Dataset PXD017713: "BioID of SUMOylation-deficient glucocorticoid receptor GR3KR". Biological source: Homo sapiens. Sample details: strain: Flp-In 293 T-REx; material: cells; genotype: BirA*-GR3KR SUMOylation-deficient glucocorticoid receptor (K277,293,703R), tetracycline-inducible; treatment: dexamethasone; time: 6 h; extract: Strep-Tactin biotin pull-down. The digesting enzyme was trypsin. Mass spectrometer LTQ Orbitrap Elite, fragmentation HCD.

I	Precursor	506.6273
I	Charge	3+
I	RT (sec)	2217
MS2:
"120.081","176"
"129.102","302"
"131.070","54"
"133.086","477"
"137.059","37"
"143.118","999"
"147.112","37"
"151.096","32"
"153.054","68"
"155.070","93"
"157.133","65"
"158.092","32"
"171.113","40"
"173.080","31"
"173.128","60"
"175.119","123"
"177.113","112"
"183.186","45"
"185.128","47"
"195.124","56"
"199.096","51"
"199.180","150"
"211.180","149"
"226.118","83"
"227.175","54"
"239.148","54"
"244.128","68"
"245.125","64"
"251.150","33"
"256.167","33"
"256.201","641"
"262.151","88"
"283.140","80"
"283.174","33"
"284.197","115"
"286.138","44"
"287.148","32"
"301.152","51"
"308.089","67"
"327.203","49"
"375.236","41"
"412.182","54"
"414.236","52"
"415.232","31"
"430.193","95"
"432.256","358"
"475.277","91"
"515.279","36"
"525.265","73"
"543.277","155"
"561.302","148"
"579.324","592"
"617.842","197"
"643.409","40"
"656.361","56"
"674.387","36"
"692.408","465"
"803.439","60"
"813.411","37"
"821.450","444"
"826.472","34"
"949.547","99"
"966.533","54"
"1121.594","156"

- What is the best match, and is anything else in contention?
  (+57.02)-LIIGDKEIFGISR (90%)

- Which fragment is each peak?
  175.12 is y1, 262.15 is y2, 375.24 is y3, 432.26 is y4, 579.32 is y5, 692.41 is y6, 821.45 is y7, 949.55 is y8, 475.28 is y8 2+, 1121.59 is y10, 561.30 is y10 2+, 617.84 is y11 2+, 674.39 is y12 2+, 171.11 is b1, 284.20 is b2, 826.47 is b7, 158.09 is y1-NH3, 245.13 is y2-NH3, 415.23 is y4-NH3, 803.44 is y7-H2O, 143.12 is a1, 256.20 is a2, 199.18 is internal-II-CO, 227.18 is internal-II, 244.13 is internal-DK, 286.14 is internal-IGD, 301.15 is internal-GDK, 414.24 is internal-IGDK, 430.19 is internal-GDKE, 120.08 is Imm-F

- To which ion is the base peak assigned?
  m/z 143.118 is assigned as a1, that is, the first residue (L), charge 1+, minus CO.

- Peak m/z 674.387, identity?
  The peak at m/z 674.387 is assigned to y12 2+, which represents the last 12 residues (IIGDKEIFGISR), charge 2+.

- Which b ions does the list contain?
  b1, b2 and b7.

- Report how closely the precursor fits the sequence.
  The calculated m/z is 506.6277, so the error is -0.8 ppm.